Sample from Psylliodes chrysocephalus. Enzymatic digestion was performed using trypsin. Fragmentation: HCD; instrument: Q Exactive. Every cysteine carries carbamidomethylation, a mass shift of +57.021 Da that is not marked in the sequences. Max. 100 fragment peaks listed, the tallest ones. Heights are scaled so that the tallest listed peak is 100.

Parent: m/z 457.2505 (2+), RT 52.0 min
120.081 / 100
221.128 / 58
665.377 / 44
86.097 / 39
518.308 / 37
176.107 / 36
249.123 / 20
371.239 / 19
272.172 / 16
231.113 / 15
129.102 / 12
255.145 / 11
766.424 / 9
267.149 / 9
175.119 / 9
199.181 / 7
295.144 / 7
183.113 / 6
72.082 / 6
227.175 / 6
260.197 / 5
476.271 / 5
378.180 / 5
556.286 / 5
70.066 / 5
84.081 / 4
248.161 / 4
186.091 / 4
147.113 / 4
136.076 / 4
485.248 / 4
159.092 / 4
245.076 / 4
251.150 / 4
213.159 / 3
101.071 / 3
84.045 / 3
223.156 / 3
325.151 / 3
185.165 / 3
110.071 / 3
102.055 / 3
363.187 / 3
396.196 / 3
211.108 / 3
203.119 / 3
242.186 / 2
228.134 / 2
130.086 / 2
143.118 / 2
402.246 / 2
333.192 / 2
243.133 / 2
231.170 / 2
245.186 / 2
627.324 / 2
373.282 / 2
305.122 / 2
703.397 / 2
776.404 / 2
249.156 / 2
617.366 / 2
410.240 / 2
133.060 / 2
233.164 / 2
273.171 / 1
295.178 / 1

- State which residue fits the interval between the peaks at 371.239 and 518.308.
  The two peaks differ by 147.069; this matches phenylalanine (F), residue mass 147.068.

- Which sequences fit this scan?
  FTFFVPR
Match confidence: near certain, 99%

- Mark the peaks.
  175.12 y1; 272.17 y2; 371.24 y3; 518.31 y4; 665.38 y5; 333.19 y5++; 766.42 y6; 249.12 b2; 396.20 b3; 255.15 y2-NH3; 231.11 b2-H2O; 378.18 b3-H2O; 221.13 a2; 267.15 internal FF-CO; 295.14 internal FF; 70.07 imm. P; 72.08 imm. V; 120.08 imm. F

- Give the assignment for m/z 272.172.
  The identity of the m/z 272.172 peak is y2: the last 2 residues (PR), charge 1+.

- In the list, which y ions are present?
  y1, y2, y3, y4, y5 and y6.

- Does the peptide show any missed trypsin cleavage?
  Count: 0.

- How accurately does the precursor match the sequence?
  Theoretical m/z = 457.2502, thus error = +0.7 ppm.